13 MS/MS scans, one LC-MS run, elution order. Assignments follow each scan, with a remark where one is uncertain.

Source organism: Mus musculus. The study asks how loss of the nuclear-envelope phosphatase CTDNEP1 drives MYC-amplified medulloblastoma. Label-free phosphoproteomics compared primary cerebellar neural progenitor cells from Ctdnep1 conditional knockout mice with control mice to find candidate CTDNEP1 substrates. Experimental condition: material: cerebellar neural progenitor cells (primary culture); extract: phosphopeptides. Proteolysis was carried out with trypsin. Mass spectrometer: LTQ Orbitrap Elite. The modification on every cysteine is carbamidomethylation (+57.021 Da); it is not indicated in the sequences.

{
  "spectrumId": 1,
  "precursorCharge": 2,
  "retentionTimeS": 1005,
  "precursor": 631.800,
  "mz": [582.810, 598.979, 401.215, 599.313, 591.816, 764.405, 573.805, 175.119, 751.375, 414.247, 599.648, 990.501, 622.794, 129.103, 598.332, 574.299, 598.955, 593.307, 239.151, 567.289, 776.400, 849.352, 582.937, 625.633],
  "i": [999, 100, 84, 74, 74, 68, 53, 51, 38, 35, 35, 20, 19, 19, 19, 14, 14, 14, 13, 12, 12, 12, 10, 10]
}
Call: SAVRPSPS[+79.9663]PER
Confidence: 90%
Other possibilities: none
Assigned peaks: 175.119 (y1), 401.215 (y3), 414.247 (b4), 567.289 (y5-H3PO4), 582.810 (prec-H3PO4++), 598.332 (b6), 622.794 (prec-H2O++), 751.375 (y7-H3PO4), 764.405 (b8-H3PO4), 849.352 (y7), 990.501 (b10-H3PO4)

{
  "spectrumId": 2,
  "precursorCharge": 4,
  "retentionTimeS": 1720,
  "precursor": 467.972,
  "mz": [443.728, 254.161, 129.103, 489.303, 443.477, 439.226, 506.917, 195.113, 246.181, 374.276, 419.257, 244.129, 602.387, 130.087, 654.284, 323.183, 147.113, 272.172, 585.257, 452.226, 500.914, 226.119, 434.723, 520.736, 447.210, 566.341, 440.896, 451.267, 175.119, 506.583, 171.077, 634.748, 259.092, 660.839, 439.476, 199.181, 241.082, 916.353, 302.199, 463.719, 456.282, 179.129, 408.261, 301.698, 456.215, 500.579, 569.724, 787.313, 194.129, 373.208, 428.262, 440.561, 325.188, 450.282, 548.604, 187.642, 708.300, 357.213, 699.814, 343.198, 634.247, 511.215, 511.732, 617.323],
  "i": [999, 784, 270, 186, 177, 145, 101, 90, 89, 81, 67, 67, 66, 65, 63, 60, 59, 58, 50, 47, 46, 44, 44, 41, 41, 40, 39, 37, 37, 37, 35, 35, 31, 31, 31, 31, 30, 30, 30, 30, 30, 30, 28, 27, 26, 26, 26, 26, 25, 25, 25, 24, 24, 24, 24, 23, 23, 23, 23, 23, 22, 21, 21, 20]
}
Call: RPS[+79.9663]ESDKEEELDKVK
Confidence: 85%
Other possibilities: RPSES[+79.9663]DKEEELDKVK (10%)
The doubt is over which residue is modified.
Assigned peaks for the first candidate: 129.103 (y1-H2O), 130.087 (y1-NH3), 147.113 (y1), 179.129 (y3-NH3++), 187.642 (y3++), 241.082 (internal-EE-H2O), 244.129 (internal-DK), 246.181 (y2), 254.161 (b2), 259.092 (internal-EE), 301.698 (y5++), 323.183 (b3-H3PO4), 343.198 (internal-DKV), 357.213 (y6-H2O++), 373.208 (y9+++), 374.276 (y3), 440.561 (y11+++), 440.896 (y11+++ isotope), 443.477 (prec-H3PO4++++), 452.226 (b4-H3PO4), 456.215 (b8-H3PO4++), 456.282 (internal-LDKV), 463.719 (prec-NH3++++), 489.303 (y4), 520.736 (b9-H3PO4++), 569.724 (b9++), 585.257 (b10-H3PO4++), 602.387 (y5), 634.247 (b10++), 654.284 (b6-H3PO4)

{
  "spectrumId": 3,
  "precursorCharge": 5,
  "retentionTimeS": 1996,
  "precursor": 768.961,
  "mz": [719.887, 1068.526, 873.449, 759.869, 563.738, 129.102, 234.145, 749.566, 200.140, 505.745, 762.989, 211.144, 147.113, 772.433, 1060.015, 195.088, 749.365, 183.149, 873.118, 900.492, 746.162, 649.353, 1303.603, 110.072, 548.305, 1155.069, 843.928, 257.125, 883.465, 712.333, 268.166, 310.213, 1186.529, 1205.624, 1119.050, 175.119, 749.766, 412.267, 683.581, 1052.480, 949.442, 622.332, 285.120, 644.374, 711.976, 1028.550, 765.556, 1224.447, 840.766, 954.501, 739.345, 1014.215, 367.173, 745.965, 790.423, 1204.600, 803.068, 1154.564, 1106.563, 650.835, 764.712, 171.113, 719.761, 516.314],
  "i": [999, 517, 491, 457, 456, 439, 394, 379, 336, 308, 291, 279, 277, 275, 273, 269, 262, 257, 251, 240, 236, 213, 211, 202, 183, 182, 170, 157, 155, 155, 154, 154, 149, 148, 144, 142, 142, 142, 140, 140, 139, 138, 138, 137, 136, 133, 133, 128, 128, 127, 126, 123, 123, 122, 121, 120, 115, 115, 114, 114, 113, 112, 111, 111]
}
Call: GSAS[+79.9663]PHKSS[+79.9663]PQPLVATPSQHHHQQQQQQQQQIK
Confidence: 60%
Other possibilities: GSAS[+79.9663]PHKS[+79.9663]SPQPLVATPSQHHHQQQQQQQQQIK (15%); GS[+79.9663]ASPHKSS[+79.9663]PQPLVATPSQHHHQQQQQQQQQIK (10%)
The doubt is over which residue is modified.
Assigned peaks for the first candidate: 110.072 (imm. H), 129.102 (y1-H2O), 147.113 (y1), 285.120 (b4-H3PO4), 310.213 (internal-PLV), 516.314 (y4), 563.738 (b11-H3PO4++), 644.374 (y5), 749.365 (prec-H3PO4^5), 749.566 (prec-H3PO4^5 isotope), 749.766 (prec-H3PO4^5 2nd isotope), 765.556 (prec-NH3^5), 772.433 (y6), 803.068 (y20+++), 840.766 (y21+++), 843.928 (y13++), 873.118 (y22+++), 873.449 (y22+++ isotope), 883.465 (y7-NH3), 900.492 (y7), 1028.550 (y8), 1060.015 (y17-NH3++), 1068.526 (y17++), 1119.050 (y18++), 1154.564 (y19++), 1155.069 (y19++ isotope), 1224.447 (b11)

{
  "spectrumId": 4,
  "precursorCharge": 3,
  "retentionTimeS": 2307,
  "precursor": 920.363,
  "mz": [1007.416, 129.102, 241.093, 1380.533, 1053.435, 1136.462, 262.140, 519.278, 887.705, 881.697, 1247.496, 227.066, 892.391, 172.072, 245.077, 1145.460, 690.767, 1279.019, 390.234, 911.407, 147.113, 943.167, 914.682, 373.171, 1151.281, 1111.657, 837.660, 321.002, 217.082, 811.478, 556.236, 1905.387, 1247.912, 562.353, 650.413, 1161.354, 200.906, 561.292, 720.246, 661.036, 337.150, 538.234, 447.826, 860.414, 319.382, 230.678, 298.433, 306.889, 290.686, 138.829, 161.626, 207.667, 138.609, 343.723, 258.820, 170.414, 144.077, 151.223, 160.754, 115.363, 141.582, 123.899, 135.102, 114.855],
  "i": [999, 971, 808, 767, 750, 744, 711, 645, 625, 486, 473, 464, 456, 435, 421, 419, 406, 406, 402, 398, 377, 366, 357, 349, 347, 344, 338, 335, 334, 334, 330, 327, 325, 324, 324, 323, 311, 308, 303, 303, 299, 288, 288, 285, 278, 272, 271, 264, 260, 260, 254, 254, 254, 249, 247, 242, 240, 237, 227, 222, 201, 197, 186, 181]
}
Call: NGSLDS[+79.9663]PGKQDAEDEEDEEDEKDK
Confidence: 85%
Other possibilities: none
Assigned peaks: 129.102 (y1-H2O), 144.077 (a2), 147.113 (y1), 172.072 (b2), 217.082 (internal-ED-CO), 227.066 (internal-ED-H2O), 241.093 (b3-H2O), 245.077 (internal-ED), 262.140 (y2), 373.171 (y6-H2O++), 390.234 (y3), 519.278 (y4), 556.236 (b6-H3PO4), 690.767 (y11++), 887.705 (prec-H3PO4+++), 892.391 (y7), 914.682 (prec-NH3+++), 1007.416 (y8), 1053.435 (y18++), 1136.462 (y9), 1145.460 (y20-H3PO4++), 1247.496 (y10-H2O), 1380.533 (y11)

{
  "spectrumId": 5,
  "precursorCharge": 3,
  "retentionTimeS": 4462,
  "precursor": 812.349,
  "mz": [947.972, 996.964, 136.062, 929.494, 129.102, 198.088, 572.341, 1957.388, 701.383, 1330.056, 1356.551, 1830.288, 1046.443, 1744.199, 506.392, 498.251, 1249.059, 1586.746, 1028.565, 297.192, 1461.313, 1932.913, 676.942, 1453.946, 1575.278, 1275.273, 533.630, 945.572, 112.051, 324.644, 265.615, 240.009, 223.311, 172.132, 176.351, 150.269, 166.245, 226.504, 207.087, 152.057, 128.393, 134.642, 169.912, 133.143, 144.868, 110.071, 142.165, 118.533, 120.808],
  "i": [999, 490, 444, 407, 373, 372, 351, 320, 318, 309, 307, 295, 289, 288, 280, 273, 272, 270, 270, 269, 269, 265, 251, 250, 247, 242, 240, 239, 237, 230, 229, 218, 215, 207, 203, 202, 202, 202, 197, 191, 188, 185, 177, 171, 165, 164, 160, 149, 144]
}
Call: GSAEGS[+79.9663]S[+79.9663]DEEGKLVIDEPAKEK
Confidence: 50%
Other possibilities: none
Assigned peaks: 129.102 (y1-H2O), 198.088 (b3-H2O), 572.341 (y5), 701.383 (y6), 929.494 (y8), 996.964 (y18-H3PO4++), 1028.565 (y9)

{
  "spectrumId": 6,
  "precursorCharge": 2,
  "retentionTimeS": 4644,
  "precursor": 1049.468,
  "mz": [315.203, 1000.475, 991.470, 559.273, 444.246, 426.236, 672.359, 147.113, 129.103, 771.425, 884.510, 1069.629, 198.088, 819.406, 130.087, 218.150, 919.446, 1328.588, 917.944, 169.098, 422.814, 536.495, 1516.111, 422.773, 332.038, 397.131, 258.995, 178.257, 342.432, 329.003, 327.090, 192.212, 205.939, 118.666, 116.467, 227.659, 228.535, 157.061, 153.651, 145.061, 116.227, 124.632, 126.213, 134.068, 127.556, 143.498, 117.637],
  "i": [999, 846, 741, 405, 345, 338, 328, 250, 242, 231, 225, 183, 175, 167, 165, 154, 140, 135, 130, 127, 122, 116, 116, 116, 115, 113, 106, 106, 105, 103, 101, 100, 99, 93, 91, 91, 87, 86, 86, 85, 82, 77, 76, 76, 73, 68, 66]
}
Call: GSAEGSS[+79.9663]DEEGKLVIDEPAK
Confidence: 60%
Other possibilities: GSAEGS[+79.9663]SDEEGKLVIDEPAK (30%); GS[+79.9663]AEGSSDEEGKLVIDEPAK (5%)
The doubt is over which residue is modified.
Assigned peaks for the first candidate: 129.103 (y1-H2O), 130.087 (y1-NH3), 145.061 (b2), 147.113 (y1), 169.098 (internal-PA), 198.088 (b3-H2O), 218.150 (y2), 315.203 (y3), 426.236 (y4-H2O), 444.246 (y4), 559.273 (y5), 672.359 (y6), 771.425 (y7), 884.510 (y8), 1000.475 (prec-H3PO4++), 1069.629 (y10), 1328.588 (b14-H3PO4)

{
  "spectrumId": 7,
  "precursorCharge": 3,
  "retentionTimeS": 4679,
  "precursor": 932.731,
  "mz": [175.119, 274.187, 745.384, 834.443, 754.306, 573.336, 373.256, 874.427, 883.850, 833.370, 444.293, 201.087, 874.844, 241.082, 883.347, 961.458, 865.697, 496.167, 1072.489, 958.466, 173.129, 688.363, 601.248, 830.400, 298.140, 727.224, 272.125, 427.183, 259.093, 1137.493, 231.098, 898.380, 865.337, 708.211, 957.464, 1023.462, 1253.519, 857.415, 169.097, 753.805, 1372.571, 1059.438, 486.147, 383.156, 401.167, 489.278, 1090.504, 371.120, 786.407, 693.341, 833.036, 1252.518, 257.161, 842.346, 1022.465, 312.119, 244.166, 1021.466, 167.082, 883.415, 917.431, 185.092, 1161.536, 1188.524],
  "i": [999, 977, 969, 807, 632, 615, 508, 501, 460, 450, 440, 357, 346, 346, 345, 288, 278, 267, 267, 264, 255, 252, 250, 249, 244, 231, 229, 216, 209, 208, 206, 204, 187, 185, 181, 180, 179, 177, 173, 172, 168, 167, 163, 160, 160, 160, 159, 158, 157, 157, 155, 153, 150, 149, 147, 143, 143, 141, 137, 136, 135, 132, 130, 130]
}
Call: EAAEAEPAEPSSPAAEAEGAS[+79.9663]ASSTSSPK
Confidence: 70%
Other possibilities: EAAEAEPAEPSSPAAEAEGASASSTSS[+79.9663]PK (10%)
The doubt is over which residue is modified.
Assigned peaks for the first candidate: 201.087 (b2), 244.166 (y2), 272.125 (b3), 383.156 (b4-H2O), 401.167 (b4), 601.248 (b6), 693.341 (y7), 898.380 (b9), 961.458 (y11-H3PO4), 1059.438 (y11), 1090.504 (y12-H3PO4), 1161.536 (y13-H3PO4)

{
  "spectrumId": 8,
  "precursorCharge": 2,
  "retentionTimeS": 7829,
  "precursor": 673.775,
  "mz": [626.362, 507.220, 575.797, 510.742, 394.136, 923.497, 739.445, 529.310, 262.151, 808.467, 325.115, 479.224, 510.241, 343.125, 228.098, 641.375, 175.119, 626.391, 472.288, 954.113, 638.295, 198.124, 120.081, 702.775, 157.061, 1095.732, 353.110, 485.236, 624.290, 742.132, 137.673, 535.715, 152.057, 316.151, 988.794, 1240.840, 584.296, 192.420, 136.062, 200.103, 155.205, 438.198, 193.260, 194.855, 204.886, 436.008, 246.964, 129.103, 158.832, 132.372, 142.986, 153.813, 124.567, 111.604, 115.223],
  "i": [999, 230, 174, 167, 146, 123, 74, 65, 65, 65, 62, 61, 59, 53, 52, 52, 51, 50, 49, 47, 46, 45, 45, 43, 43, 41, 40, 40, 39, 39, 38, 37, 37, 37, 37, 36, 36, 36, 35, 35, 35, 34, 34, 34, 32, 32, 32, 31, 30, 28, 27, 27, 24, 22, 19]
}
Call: SS[+79.9663]ADS[+79.9663]LPGPISR
Confidence: 50%
Other possibilities: S[+79.9663]SADS[+79.9663]LPGPISR (45%)
The doubt is over which residue is modified.
Assigned peaks for the first candidate: 157.061 (b2-H3PO4), 175.119 (y1), 228.098 (b3-H3PO4), 262.151 (y2), 343.125 (b4-H3PO4), 472.288 (y4), 529.310 (y5), 626.362 (y6), 739.445 (y7), 808.467 (y8-H3PO4), 923.497 (y9-H3PO4)

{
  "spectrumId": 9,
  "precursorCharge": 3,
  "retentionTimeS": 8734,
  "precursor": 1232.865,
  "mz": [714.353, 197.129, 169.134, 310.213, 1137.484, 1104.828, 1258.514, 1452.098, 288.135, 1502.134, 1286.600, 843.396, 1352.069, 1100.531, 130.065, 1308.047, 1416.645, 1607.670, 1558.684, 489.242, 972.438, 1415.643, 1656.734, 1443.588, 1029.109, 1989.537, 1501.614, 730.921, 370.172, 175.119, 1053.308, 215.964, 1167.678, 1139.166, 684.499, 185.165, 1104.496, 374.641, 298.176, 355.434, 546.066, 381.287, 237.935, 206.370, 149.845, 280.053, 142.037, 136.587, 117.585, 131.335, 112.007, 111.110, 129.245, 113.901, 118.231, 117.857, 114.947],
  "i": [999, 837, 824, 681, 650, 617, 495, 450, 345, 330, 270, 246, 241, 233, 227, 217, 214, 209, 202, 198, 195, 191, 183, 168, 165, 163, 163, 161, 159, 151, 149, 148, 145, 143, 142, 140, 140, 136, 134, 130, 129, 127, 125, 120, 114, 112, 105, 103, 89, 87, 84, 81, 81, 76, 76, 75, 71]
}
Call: WTPVIVSNSVVS[+79.9663]EDEDEEADEGEKEEPQGQER
Confidence: 85%
Other possibilities: none
Assigned peaks: 175.119 (y1), 288.135 (b2), 298.176 (internal-TPV), 310.213 (internal-PVI), 489.242 (y4), 714.353 (y6), 843.396 (y7), 972.438 (y8), 1100.531 (y9), 1258.514 (y22-H3PO4++), 1286.600 (y11), 1308.047 (y23-H3PO4++), 1415.643 (y12), 1416.645 (y12 isotope), 1452.098 (y26-H3PO4++)

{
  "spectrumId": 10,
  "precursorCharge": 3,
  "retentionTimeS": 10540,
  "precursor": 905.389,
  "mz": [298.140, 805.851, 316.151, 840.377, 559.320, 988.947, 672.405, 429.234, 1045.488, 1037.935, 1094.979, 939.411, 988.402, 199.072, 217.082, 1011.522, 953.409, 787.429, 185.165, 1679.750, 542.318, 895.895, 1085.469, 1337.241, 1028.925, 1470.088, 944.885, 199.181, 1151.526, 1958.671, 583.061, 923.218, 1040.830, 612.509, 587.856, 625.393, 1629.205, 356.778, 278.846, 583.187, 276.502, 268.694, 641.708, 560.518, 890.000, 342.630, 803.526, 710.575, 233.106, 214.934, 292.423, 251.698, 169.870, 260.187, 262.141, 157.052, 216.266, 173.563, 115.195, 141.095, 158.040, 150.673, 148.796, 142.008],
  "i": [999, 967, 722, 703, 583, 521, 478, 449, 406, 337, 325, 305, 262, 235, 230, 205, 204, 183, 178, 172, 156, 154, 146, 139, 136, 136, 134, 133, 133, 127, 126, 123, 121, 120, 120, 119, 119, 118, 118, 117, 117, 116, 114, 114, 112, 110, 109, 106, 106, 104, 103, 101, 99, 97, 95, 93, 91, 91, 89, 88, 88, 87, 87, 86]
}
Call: DTVIIVS[+79.9663]EPS[+79.9663]EDEESHDLPSVTR
Confidence: 85%
Other possibilities: none
Assigned peaks: 199.072 (b2-H2O), 217.082 (b2), 298.140 (b3-H2O), 316.151 (b3), 429.234 (b4), 542.318 (b5), 559.320 (y5), 672.405 (y6), 787.429 (y7), 840.377 (y15-H3PO4++), 944.885 (y16-H2O++), 988.402 (y17-H3PO4++), 1011.522 (y9), 1037.935 (y18-H3PO4++), 1679.750 (y15-H3PO4)

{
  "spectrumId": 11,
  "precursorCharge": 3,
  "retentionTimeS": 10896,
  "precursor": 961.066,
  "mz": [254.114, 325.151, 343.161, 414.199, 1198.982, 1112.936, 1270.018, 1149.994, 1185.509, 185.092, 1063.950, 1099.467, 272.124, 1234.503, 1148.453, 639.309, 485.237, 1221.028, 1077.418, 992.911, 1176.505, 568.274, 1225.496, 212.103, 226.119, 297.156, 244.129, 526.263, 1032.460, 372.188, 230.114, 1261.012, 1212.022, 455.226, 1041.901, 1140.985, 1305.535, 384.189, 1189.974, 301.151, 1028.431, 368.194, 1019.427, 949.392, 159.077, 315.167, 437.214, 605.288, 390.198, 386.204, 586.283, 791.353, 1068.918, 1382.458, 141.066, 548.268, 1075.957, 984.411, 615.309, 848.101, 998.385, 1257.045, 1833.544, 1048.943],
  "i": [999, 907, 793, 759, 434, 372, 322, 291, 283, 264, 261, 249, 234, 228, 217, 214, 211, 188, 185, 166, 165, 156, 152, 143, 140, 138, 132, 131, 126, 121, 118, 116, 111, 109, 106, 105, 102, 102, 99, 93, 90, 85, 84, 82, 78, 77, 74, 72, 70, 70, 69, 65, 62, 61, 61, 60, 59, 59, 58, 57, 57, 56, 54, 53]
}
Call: AASAAATAAAS[+79.9663]AATAASAAS[+79.9663]GSPGSGEGSAGGEK
Confidence: 30%
Other possibilities: AASAAATAAAS[+79.9663]AATAAS[+79.9663]AASGSPGSGEGSAGGEK (20%); AASAAATAAAS[+79.9663]AAT[+79.9663]AASAASGSPGSGEGSAGGEK (5%); AASAAATAAASAATAAS[+79.9663]AAS[+79.9663]GSPGSGEGSAGGEK (5%)
The doubt is over which residue is modified.
Assigned peaks for the first candidate: 212.103 (b3-H2O), 230.114 (b3), 301.151 (b4), 315.167 (y3-H2O), 372.188 (b5), 390.198 (y4), 526.263 (b7-H2O), 548.268 (y6), 605.288 (y7), 615.309 (b8), 791.353 (y9), 1032.460 (y12), 1176.505 (y14)

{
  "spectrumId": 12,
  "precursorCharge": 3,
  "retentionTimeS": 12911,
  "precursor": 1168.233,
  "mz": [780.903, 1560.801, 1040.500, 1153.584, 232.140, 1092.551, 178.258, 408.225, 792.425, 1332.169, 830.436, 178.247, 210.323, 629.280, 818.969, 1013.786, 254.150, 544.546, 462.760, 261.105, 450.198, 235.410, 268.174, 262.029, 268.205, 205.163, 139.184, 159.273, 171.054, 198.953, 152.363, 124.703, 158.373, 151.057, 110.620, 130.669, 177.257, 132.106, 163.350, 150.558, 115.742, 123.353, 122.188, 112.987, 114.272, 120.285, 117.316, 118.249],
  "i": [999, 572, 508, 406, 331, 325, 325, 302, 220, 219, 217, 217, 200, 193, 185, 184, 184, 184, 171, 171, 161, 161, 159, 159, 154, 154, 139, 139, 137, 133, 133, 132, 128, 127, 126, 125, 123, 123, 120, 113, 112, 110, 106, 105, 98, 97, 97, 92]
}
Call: S[+79.9663]LDGAPIGVVDQSPPGEGSVPGPGVISYTTIQDGR
Confidence: 45%
Other possibilities: SLDGAPIGVVDQS[+79.9663]PPGEGSVPGPGVISYTTIQDGR (15%)
The doubt is over which residue is modified.
Assigned peaks for the first candidate: 232.140 (y2), 254.150 (internal-VPG), 408.225 (internal-PGPGV), 780.903 (y15++), 792.425 (b9-H3PO4), 830.436 (y16++), 1040.500 (y9), 1092.551 (y22++), 1153.584 (y10), 1560.801 (y15)

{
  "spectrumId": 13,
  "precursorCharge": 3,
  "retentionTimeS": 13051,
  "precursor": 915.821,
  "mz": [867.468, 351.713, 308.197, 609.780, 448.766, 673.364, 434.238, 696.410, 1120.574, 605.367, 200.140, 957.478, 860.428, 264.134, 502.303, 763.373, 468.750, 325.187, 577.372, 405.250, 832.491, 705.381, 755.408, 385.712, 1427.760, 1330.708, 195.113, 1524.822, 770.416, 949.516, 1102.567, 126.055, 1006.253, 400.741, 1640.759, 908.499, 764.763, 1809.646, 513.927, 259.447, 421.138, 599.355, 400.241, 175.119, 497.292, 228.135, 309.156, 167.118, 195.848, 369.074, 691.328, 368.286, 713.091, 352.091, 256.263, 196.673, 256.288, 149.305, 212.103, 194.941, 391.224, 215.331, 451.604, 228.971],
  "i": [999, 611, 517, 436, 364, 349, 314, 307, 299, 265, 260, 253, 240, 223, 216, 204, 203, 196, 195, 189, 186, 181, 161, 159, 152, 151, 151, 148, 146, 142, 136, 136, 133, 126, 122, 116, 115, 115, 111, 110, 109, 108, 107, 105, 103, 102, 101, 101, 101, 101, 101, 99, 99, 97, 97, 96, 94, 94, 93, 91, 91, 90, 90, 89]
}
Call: NLPPLPSLPPPPPPLPSS[+79.9663]PPPTSVNR
Confidence: 85%
Other possibilities: NLPPLPSLPPPPPPLPS[+79.9663]SPPPTSVNR (15%)
The doubt is over which residue is modified.
Assigned peaks for the first candidate: 167.118 (internal-PP-CO), 175.119 (y1), 195.113 (internal-PP), 200.140 (a2), 228.135 (b2), 308.197 (internal-LPP), 325.187 (b3), 352.091 (internal-PSS[+79.9663]), 385.712 (y7++), 405.250 (internal-PPLP), 434.238 (y8++), 468.750 (y9-H3PO4++), 502.303 (internal-PPPPL), 599.355 (internal-PPPPPL), 605.367 (internal-PPLPSL), 609.780 (y11++), 673.364 (y6), 763.373 (y14++), 770.416 (y7), 832.491 (b8), 860.428 (y16++), 867.468 (y8), 908.499 (y18-H3PO4++), 957.478 (y18++), 1120.574 (y11-H3PO4), 1330.708 (y13-H3PO4), 1427.760 (y14-H3PO4), 1524.822 (y15-H3PO4)